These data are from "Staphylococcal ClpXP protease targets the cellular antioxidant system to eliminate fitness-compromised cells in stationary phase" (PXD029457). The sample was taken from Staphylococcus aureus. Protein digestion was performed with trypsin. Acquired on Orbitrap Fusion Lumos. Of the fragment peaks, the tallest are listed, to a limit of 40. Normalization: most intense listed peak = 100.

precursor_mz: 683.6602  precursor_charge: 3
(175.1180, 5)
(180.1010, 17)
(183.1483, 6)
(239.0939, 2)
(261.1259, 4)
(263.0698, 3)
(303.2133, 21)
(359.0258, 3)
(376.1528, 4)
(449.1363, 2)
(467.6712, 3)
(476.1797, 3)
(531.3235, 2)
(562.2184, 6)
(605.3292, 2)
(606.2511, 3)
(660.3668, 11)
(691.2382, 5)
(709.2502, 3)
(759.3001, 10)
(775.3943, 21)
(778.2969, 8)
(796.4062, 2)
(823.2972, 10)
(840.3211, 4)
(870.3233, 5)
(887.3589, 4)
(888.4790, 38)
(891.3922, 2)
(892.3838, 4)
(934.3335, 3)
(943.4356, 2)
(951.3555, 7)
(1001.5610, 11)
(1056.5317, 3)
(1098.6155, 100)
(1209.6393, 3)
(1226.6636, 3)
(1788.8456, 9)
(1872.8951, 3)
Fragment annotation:
| m/z | ion |
|---|---|
| 175.1180 | y1 |
| 261.1259 | b2 |
| 263.0698 | int. M(ox)D |
| 303.2133 | y2 |
| 376.1528 | b3 |
| 449.1363 | int. M(ox)DAD |
| 531.3235 | y4 |
| 562.2184 | b5 |
| 605.3292 | y10-NH3^2 |
| 660.3668 | y5 |
| 691.2382 | b6-H2O |
| 709.2502 | b6 |
| 759.3001 | b7-CH4SO |
| 775.3943 | y6 |
| 823.2972 | b7 |
| 887.3589 | b8-CH4SO |
| 888.4790 | y7 |
| 934.3335 | b8-NH3 |
| 951.3555 | b8 |
| 1001.5610 | y8 |
| 1098.6155 | y9 |
| 1209.6393 | y10-NH3 |
| 1226.6636 | y10 |
| 1788.8456 | y15 |
Interpretation: LM(ox)DADM(ox)NQPILDELDKR
Confidence: 0.99
Calculated monoisotopic mass: 2047.9554 Da
Precursor mass error: +1.6 ppm
Backbone bonds with an ion: 13 of 16
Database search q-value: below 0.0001
Protein match: Coenzyme A disulfide reductase (cdr, Q99VC0)